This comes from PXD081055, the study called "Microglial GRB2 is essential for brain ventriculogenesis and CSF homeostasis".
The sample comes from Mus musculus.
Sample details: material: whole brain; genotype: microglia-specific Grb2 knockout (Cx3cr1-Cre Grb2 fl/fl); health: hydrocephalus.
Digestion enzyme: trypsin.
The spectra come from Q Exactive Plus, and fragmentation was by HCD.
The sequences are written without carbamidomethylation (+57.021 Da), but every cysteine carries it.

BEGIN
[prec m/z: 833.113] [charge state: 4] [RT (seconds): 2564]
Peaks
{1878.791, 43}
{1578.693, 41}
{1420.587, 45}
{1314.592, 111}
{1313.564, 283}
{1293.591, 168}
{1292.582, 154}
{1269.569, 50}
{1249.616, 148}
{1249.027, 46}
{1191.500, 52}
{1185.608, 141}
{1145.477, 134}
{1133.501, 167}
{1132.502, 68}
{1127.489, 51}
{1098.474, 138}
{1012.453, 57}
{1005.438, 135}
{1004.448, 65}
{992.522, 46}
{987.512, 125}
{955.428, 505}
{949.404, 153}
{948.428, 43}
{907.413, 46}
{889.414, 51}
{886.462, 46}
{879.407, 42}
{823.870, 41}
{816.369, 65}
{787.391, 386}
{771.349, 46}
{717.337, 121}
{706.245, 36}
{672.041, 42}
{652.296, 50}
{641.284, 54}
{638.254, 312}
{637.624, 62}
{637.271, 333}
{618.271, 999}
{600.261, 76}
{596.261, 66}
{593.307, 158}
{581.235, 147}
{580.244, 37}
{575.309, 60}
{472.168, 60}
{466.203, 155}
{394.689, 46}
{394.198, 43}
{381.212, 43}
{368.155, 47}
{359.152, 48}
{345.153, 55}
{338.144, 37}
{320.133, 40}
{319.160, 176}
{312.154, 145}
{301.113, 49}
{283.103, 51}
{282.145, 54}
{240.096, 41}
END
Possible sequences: {"HAEQN[+0.9840]GPVDGQGDNPGSQAAEHGADTAVPSDGDK": "confident"}
Matched intensity: 52% | Species: Mus musculus | Neutral mass: 3328.423 Da
Peak assignments:
301.11: internal QN[+0.9840]G
312.15: internal PVD
319.16: y3
320.13: b3-H2O
338.14: b3
359.15: b7-H2O 2+
368.16: b7 2+
394.69: y8 2+
466.20: b4
472.17: internal PSDGD
581.24: b5
596.26: b12 2+
600.26: y6-H2O
618.27: y6
638.25: b6
717.34: y7
771.35: y8-NH3
816.37: b8-H2O
889.41: y9
949.40: b9
955.43: y20 2+
1004.45: y10
1012.45: y21 2+
1098.47: y23 2+
1132.50: y12
1191.50: b12
1269.57: y13
1420.59: b14